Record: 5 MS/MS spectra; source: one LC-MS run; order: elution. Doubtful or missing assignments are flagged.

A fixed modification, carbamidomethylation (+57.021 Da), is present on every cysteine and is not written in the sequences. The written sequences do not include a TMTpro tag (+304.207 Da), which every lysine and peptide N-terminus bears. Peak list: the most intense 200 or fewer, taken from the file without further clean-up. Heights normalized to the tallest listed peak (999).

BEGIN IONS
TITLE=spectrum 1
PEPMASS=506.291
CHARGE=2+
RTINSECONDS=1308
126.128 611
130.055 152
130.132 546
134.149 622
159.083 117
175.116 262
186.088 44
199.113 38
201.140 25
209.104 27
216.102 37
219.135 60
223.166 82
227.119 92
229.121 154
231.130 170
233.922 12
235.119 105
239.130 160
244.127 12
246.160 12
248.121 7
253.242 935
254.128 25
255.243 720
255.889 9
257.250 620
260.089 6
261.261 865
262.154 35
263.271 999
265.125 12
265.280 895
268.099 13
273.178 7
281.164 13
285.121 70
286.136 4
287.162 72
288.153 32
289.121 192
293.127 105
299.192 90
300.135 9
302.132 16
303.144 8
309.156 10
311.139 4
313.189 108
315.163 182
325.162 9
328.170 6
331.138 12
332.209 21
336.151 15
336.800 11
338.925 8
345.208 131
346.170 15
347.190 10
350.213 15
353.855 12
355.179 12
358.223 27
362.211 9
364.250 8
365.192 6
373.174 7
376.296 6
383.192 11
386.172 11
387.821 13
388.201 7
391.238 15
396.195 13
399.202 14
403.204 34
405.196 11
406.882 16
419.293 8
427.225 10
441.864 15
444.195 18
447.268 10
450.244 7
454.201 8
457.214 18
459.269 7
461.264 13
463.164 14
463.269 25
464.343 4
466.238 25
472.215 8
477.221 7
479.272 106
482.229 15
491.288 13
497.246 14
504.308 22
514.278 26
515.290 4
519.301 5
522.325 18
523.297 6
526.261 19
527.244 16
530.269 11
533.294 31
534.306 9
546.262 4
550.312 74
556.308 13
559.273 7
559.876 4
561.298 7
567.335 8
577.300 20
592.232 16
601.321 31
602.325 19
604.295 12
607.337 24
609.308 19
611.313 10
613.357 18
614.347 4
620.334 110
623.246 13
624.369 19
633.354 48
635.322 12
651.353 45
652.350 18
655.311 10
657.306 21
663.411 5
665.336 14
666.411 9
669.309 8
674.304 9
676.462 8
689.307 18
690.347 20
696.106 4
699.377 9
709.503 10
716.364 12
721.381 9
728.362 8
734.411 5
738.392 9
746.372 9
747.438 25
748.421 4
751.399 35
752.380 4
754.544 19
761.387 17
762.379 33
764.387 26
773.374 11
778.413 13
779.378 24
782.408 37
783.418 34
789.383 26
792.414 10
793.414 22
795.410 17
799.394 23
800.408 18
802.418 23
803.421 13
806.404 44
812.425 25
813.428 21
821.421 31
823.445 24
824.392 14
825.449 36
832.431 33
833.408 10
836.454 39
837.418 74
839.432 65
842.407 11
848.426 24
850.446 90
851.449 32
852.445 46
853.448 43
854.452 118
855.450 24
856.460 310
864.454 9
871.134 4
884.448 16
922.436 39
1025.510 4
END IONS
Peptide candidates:
* SSATVSR	toss-up, 60%
What each peak is:
* 175.116 = y1
* 262.154 = y2
* 533.294 = y5
* 620.334 = y6
* 479.272 = b2
* 550.312 = b3
* 651.353 = b4
* 515.290 = y5-H2O
* 461.264 = b2-H2O
* 633.354 = b4-H2O
* 364.250 = a1
* 522.325 = a3
* 126.128 = reporter
* 130.132 = reporter
* 134.149 = reporter

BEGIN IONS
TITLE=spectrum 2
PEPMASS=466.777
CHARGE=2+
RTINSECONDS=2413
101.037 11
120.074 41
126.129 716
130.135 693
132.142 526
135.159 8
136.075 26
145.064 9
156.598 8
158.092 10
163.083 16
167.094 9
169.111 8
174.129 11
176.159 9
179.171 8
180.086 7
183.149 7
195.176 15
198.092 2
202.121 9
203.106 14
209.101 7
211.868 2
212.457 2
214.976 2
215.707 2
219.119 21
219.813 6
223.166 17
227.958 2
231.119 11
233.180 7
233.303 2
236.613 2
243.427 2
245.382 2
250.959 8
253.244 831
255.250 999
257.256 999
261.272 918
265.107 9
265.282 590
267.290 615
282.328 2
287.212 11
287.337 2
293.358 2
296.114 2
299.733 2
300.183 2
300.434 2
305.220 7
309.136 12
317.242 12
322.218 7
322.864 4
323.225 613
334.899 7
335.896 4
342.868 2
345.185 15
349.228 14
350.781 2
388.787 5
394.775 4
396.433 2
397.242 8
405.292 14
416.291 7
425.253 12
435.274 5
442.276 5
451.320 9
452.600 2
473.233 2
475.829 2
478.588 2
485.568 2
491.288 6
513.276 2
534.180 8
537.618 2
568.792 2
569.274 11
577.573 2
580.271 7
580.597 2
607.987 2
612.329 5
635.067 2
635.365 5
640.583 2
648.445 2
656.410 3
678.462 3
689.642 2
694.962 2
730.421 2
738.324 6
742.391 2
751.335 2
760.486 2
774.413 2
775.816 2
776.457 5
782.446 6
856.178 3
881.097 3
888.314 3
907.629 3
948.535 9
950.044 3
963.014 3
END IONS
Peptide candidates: none found

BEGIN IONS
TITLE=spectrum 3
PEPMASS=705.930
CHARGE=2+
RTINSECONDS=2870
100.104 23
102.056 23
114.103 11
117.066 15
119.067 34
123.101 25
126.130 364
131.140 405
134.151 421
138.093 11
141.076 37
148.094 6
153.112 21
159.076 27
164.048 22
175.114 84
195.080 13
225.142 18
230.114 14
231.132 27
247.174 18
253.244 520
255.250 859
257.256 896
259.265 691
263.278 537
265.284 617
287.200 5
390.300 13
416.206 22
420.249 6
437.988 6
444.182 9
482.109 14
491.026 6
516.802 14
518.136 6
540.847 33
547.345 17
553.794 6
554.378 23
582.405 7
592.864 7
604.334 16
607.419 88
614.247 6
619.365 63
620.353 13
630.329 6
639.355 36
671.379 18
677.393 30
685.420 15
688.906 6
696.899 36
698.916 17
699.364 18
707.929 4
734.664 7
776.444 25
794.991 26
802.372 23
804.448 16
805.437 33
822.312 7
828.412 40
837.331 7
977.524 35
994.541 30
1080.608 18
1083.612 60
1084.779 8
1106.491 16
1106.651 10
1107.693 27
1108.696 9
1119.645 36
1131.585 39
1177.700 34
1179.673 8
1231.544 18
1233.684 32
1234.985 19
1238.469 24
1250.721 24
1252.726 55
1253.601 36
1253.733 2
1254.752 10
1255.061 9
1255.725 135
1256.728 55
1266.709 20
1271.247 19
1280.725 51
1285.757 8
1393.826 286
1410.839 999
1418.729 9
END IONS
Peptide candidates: none found

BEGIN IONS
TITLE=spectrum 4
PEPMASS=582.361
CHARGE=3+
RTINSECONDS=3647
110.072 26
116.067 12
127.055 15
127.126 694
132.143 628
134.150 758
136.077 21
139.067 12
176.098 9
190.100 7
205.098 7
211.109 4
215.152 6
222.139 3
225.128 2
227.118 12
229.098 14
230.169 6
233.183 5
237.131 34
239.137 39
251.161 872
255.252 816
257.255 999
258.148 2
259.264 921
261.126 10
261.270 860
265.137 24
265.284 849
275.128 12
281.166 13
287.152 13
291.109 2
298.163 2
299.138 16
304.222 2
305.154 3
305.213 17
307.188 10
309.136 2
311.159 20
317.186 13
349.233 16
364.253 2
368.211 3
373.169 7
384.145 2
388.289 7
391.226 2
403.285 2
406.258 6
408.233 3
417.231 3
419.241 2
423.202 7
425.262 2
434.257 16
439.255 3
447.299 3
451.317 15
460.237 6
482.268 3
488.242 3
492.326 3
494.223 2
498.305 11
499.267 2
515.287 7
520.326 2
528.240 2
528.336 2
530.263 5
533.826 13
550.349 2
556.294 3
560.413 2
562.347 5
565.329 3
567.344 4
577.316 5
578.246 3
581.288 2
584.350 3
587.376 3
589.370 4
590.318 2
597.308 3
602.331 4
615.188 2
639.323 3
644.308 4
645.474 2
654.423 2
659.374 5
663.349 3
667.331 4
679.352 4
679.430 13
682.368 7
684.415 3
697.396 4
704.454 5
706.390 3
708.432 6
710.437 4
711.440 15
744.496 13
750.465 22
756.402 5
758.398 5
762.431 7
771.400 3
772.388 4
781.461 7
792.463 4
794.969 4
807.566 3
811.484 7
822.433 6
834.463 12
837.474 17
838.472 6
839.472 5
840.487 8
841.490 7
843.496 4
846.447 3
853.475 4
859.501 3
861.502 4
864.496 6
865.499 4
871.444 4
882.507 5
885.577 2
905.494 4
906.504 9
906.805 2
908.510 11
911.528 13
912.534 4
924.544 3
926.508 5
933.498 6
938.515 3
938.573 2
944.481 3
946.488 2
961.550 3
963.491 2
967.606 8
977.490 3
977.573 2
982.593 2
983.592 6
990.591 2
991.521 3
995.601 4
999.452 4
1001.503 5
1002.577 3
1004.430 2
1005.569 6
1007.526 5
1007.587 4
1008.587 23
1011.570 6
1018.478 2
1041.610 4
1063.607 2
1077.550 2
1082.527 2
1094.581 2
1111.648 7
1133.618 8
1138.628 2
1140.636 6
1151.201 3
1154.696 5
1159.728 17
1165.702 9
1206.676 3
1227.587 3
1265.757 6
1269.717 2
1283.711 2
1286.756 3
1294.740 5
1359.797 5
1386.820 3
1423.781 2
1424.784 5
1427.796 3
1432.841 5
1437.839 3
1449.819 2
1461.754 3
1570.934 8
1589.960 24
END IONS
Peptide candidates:
* EKEAVEK	toss-up, 55%
What each peak is:
* 451.317 = y1
* 679.430 = y3
* 750.465 = y4
* 434.257 = b1
* 995.601 = b3
* 498.305 = b3^2
* 533.826 = b4^2
* 1165.702 = b5
* 1294.740 = b6
* 562.347 = y2-H2O
* 861.502 = y5-H2O
* 425.262 = b2-NH3^2
* 406.258 = a1
* 967.606 = a3
* 305.213 = tag ion
* 127.126 = reporter
* 132.143 = reporter
* 134.150 = reporter

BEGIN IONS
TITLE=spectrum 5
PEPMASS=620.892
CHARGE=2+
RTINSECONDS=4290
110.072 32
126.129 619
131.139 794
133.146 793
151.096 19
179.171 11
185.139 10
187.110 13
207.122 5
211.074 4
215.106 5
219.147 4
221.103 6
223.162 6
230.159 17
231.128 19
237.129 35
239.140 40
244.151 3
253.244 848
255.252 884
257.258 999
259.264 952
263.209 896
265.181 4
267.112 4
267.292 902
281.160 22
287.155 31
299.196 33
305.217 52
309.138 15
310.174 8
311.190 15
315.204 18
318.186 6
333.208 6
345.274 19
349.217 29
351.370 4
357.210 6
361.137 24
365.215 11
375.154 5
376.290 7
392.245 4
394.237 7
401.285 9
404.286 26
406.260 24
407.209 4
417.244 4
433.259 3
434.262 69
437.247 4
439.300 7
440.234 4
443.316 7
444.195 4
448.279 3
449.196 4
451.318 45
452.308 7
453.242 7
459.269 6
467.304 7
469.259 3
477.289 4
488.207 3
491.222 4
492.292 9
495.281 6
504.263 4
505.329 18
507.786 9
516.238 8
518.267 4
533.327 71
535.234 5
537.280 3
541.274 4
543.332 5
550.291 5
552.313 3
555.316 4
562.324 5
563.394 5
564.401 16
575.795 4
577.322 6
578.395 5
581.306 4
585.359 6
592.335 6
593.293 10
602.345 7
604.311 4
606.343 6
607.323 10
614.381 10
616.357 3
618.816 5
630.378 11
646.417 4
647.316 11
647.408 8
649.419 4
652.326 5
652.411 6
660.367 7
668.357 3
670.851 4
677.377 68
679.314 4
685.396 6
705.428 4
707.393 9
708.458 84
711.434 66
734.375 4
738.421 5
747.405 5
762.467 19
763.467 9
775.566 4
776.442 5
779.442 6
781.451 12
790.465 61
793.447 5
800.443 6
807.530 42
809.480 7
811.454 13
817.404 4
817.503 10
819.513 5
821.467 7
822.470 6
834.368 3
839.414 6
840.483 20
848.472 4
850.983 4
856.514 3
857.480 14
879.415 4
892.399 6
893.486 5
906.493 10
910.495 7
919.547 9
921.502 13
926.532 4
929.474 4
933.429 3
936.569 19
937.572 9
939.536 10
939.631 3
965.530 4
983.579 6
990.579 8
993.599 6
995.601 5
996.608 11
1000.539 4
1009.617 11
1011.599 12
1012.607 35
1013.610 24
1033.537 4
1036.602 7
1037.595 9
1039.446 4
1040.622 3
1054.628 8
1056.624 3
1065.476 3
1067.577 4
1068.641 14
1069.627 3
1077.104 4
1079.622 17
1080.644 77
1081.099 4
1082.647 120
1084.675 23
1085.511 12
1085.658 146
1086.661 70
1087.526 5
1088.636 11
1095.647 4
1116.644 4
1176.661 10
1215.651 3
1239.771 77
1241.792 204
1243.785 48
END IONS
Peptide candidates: no reliable match

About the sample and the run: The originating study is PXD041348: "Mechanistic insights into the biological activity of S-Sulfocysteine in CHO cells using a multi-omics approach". Biological source: Cricetulus griseus. Experimental condition: run type: fraction series; strain: CHO-K1 GS; material: cells; extract: tryptic peptides, high pH reversed-phase fraction; fraction: fraction 2. Protein cleavage by trypsin. Recorded on timsTOF Pro.